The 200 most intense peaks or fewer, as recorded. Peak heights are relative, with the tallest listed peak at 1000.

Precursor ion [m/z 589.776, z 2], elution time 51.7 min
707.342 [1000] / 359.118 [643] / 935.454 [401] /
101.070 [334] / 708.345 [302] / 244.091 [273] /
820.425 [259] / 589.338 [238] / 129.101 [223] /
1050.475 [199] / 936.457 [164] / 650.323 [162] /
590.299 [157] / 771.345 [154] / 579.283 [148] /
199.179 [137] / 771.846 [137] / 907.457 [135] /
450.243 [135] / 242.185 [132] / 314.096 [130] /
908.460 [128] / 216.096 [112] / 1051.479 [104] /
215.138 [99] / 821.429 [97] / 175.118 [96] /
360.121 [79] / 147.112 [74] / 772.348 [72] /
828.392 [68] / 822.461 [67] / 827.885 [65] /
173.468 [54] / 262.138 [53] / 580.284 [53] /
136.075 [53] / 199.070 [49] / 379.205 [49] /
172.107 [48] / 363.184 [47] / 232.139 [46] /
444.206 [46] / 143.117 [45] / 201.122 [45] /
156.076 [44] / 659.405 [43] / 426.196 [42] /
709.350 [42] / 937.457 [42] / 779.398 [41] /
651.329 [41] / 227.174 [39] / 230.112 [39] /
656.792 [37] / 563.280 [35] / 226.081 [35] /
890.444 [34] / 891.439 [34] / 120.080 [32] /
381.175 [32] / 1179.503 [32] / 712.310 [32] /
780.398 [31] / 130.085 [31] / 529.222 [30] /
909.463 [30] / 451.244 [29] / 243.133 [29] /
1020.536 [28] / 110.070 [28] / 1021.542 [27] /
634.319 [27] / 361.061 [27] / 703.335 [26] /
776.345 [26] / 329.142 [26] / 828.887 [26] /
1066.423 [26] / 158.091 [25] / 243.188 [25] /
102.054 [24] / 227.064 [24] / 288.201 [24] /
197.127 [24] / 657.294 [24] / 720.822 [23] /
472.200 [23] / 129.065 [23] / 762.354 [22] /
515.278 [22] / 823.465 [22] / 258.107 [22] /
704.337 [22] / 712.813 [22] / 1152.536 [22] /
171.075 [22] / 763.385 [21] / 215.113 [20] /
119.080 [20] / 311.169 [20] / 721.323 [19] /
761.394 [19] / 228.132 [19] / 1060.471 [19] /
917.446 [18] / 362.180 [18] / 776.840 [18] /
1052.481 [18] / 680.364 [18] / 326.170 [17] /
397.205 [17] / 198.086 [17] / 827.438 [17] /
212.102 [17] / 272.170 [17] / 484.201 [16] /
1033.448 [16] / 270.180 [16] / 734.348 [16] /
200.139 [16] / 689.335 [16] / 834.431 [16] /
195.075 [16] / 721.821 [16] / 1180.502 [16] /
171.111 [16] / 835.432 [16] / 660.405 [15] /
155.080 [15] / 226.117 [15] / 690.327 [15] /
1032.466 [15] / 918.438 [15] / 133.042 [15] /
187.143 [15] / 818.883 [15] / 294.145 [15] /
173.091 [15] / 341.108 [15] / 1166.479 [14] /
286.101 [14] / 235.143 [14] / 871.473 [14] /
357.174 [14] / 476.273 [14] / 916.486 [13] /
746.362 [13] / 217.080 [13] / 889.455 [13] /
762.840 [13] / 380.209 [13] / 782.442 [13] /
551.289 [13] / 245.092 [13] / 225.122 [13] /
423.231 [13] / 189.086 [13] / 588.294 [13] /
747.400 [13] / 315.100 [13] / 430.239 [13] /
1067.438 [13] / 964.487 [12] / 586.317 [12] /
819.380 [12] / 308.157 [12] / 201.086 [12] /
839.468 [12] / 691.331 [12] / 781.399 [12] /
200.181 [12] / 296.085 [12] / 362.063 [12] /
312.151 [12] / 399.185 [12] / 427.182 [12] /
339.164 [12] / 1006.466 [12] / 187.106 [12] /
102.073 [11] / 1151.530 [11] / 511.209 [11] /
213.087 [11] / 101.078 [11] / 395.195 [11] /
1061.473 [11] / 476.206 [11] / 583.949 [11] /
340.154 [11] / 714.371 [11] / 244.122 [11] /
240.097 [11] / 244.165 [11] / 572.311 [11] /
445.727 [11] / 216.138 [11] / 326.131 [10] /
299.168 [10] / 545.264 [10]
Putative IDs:
- (+57.02)-ADDIGAEAFGR [0.85]
- something else [0.15]
Explained intensity: 53%; Backbone bonds with an ion: 10 of 10; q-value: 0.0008; Protein match: Hemoglobin subunit alpha (ROHU_017595, A0A498MPP4); Location: 22-32; Taxon: Labeo rohita; Order not fixed by the main ion series: none
Peaks accounted for:
101.07 a(1)
102.05 immonium E
102.07 a(1) isotope
120.08 immonium F
129.07 b(1)
143.12 int. IG-CO
158.09 y(1)-NH3
171.11 int. IG
173.09 int. AE-CO
175.12 y(1)
201.09 int. AE
215.11 y(2)-NH3
216.10 a(2)
226.08 b(2)-H2O
232.14 y(2)
240.10 int. GAE-H2O
244.09 b(2)
245.09 b(2) isotope
258.11 int. GAE
329.14 int. GAEA
341.11 b(3)-H2O
357.17 int. DIGA
359.12 b(3)
360.12 b(3) isotope
362.18 y(3)-NH3
379.21 y(3)
380.21 y(3) isotope
444.21 a(4)
450.24 y(4)
451.24 y(4) isotope
472.20 b(4)
511.21 b(5)-H2O
529.22 b(5)
579.28 y(5)
580.28 y(5) isotope
650.32 y(6)
651.33 y(6) isotope
689.34 y(7)-H2O
707.34 y(7)
708.35 y(7) isotope
709.35 y(7) 2nd isotope
820.43 y(8)
821.43 y(8) isotope
917.45 y(9)-H2O
935.45 y(9)
936.46 y(9) isotope
937.46 y(9) 2nd isotope
1032.47 y(10)-H2O
1033.45 y(10)-NH3
1050.48 y(10)
1051.48 y(10) isotope
1052.48 y(10) 2nd isotope

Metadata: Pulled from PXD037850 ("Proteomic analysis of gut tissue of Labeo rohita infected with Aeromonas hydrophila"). Derived from Labeo rohita. Proteomic comparison of intestine tissue of Labeo rohita (rohu) infected with Aeromonas hydrophila versus PBS-injected controls, sampled 48 hours after challenge. Label-free discovery proteomics on four pooled samples per group, with targeted SRM validation. Proteins were proteolysed with trypsin. MS instrument: Orbitrap Fusion | fragmentation: HCD.